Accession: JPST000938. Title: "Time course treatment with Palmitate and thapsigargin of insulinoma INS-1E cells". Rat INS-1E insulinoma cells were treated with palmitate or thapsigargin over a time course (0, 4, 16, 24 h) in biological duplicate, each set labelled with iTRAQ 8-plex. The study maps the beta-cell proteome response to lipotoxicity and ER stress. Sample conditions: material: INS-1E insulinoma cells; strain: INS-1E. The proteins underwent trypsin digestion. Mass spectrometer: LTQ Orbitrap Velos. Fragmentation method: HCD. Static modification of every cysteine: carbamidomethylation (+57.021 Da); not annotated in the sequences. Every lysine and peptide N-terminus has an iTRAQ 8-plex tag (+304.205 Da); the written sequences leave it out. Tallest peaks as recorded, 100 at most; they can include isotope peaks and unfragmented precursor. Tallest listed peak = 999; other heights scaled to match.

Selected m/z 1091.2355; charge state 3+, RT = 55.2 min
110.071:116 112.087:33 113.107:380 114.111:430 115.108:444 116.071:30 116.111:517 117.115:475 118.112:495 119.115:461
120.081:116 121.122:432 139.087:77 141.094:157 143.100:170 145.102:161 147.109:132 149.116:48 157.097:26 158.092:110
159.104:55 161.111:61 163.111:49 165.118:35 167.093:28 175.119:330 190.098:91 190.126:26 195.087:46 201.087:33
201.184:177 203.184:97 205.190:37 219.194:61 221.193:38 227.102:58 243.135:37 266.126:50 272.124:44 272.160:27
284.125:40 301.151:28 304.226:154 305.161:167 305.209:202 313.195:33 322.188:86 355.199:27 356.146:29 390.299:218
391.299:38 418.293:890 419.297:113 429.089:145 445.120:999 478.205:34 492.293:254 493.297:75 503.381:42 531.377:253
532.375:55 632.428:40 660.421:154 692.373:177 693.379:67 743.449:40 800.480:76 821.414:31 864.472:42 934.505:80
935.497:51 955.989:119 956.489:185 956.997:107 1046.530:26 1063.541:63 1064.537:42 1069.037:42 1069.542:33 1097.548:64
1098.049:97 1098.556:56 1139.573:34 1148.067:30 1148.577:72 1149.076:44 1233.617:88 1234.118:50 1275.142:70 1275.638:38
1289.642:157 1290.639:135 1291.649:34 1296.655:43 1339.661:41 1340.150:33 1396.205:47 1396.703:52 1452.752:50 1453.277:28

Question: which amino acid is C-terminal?
Arginine (R)

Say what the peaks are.
175.119 y1+, 322.188 y2+, 492.293 y4+, 692.373 y6+, 821.414 y7+, 934.505 y8+, 1063.541 y9+, 1289.642 y11+, 955.989 y17++, 1069.037 y19++, 1097.548 y20++, 1148.067 y21++, 418.293 b1+, 531.377 b2+, 660.421 b3+, 864.472 b5+, 158.092 y1-NH3+, 305.161 y2-NH3+, 1046.530 y9-NH3+, 1139.573 y21-NH3++, 800.480 b5-CH4SO+, 390.299 a1+, 503.381 a2+, 632.428 a3+, 167.093 internal-GH-CO, 195.087 internal-GH, 201.087 internal-EA, 227.102 internal-PE, 243.135 internal-LE, 266.126 internal-GHA, 272.124 internal-AEA, 272.160 internal-GIT, 284.125 internal-GPE, 356.146 internal-PEE, 110.071 imm H, 112.087 imm R-NH3, 305.209 tag ion, 113.107 reporter ion, 114.111 reporter ion, 115.108 reporter ion, 116.111 reporter ion, 117.115 reporter ion, 118.112 reporter ion, 119.115 reporter ion, 121.122 reporter ion, 391.299 a1+ isotope, 419.297 b1+ isotope, 493.297 y4+ isotope, 532.375 b2+ isotope, 693.379 y6+ isotope, 935.497 y8+ isotope, 956.489 y17++ isotope, 956.997 y17++ 2nd isotope, 1064.537 y9+ isotope, 1069.542 y19++ isotope, 1098.049 y20++ isotope, 1098.556 y20++ 2nd isotope, 1148.577 y21++ isotope, 1149.076 y21++ 2nd isotope, 1290.639 y11+ isotope, 1291.649 y11+ 2nd isotope

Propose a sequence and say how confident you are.
ILEM(+15.99)GITGPEGHALSRPEELEAEAVFR
Conf.: 99%

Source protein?
Dihydropyrimidinase-related protein 1 (Crmp1, Q62950, Rattus norvegicus), residues 212 to 238.

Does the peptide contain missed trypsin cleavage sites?
None.

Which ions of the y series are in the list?
y1, y2, y4, y6, y7, y8, y9, y11, y17, y19, y20 and y21.